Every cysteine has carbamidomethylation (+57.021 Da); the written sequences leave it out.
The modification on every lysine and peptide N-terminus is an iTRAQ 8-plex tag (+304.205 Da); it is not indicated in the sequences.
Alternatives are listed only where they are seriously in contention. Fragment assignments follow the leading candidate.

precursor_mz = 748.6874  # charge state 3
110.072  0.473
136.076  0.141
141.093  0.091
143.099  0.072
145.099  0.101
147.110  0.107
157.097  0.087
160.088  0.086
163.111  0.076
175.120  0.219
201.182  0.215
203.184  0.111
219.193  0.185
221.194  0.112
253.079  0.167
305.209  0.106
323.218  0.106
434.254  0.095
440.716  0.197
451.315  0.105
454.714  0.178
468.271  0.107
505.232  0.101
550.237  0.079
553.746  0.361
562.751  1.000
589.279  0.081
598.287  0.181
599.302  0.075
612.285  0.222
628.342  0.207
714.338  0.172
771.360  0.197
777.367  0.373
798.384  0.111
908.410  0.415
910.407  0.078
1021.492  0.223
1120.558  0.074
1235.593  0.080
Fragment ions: 175.120 y1+ +R, 550.237 y4+ +CTN, 777.367 y7+ +GAV, 1021.492 y9+ +IM, 1120.558 y10+ +V, 1235.593 y11+ +D, 468.271 b1+ +Y, 714.338 b3+ +MN[Deamidated], 771.360 b4+ +G, 908.410 b5+ +H, 454.714 b5++, 505.232 b6++ +T, 562.751 b7++ +D, 612.285 b8++ +V, 798.384 b12++, 553.746 b7-H2O++, 110.072 immonium H, 136.076 immonium Y, 305.209 intact tag
Candidates:
#1 YMN[Deamidated]GHTDVIMGAVCTNR (prob. 98%)
PTMs: deamidation on N3 | Molecular formula: C86[13C]7H150N27[15N]O30S3 | Monoisotopic mass: 2243.0440 Da | Share of listed intensity explained: 65% | Backbone bonds with an ion: 11 of 16 | Protein's organism: Penaeus vannamei | Neutral mass: 2243.040 Da | Residues whose order the peaks leave open: M2-N3, I9-M10, G11-A12, C14-N16

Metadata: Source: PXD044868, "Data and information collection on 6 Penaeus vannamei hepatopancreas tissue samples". organism=Penaeus vannamei. Sample conditions: material: hepatopancreas; treatment: white spot syndrome virus infection; time: 12 h post infection. Proteolysis: trypsin. Acquisition was done on Q Exactive HF.